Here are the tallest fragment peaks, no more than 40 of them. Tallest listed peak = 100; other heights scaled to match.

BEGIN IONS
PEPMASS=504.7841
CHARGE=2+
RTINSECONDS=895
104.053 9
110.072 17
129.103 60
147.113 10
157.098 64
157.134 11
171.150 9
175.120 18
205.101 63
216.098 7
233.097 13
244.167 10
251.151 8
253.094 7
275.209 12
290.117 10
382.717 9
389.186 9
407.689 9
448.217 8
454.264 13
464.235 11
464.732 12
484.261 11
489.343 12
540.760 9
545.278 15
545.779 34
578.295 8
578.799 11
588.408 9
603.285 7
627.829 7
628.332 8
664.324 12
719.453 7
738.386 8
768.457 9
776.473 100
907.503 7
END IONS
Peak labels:
y1 +K 147.113
y2 +K 275.209
y4 +TI 489.343
y5 +V 588.408
y6 +M 719.453
y7 +G 776.473
y8 +M 907.503
y8^2 454.264
b2 +TM 233.097
b3 +G 290.117
y1-18 129.103
a2 205.101
internal-GMVT 389.186
immonium M 104.053
Proposed peptide: TMGMVTIKK
Probability correct: 99%
Modifications: none | Molecular formula: C43H81N11O12S2 | Error: +2.9 ppm | Intensity explained: 50% | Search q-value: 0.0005 | Protein match: GntR family transcriptional regulator, transcriptional repressor for pyruvate dehydrogenase complex (SAMN02745219_00778, A0A1M6CW18) | Residues: 61-69 | Residues whose order the peaks leave open: T6-I7

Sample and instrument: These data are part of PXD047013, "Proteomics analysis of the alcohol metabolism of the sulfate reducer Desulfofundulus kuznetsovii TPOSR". The sample was obtained from Desulfofundulus sp. TPOSR. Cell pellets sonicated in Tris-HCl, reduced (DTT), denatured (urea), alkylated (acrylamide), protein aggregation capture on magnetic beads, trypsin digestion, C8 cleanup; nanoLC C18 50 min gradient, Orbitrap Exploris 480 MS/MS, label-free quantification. The sample: strain: TPOSR (DSM 110707); genome: GCF_011393055.1; material: cells; treatment: lactate (20 mM) as electron donor; time: mid-exponential phase. Enzyme: trypsin. Instrument: Orbitrap Exploris 480, HCD.